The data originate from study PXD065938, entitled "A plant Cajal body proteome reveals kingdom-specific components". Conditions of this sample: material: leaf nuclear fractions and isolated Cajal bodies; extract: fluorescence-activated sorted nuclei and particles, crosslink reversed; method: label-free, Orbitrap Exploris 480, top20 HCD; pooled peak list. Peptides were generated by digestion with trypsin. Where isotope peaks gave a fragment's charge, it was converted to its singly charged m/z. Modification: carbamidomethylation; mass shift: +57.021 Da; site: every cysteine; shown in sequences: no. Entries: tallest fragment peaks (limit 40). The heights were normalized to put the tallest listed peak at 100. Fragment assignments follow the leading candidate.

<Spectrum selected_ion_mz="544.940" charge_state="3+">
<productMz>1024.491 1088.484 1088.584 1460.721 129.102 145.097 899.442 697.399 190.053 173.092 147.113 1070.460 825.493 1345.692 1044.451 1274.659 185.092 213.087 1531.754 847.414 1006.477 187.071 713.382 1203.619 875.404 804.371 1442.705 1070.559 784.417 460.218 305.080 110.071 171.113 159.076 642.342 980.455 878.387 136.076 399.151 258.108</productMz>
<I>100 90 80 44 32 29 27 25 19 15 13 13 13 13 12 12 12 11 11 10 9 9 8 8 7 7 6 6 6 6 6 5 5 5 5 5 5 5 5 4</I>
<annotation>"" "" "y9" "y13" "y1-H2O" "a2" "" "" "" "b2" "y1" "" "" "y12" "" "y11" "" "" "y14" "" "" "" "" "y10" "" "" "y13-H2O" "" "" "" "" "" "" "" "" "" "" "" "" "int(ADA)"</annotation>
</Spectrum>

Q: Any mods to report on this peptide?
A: None.

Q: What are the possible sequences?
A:
1. TADAADEQALKDKEK: near certain, 99%

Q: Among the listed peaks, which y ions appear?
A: y1, y9, y10, y11, y12, y13 and y14.

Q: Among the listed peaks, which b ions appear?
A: b2.